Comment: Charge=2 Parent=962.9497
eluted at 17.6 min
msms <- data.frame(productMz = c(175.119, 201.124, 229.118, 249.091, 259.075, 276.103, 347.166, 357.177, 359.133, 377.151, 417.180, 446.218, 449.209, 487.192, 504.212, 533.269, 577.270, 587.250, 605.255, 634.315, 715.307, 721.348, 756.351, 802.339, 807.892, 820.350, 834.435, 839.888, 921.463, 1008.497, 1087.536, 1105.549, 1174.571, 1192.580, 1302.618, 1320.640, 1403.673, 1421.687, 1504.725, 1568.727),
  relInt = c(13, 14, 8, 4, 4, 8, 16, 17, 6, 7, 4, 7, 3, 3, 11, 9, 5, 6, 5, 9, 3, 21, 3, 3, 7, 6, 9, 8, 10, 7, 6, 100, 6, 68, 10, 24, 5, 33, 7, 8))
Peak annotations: none
Peptide candidates: no reliable match
Observed mass: 1923.885 Da

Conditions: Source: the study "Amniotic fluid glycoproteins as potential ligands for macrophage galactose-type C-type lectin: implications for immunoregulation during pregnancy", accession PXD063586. Source organism: Homo sapiens. Sample details: material: amniotic fluid. Digest: trypsin. The spectra were recorded on Orbitrap Exploris 480.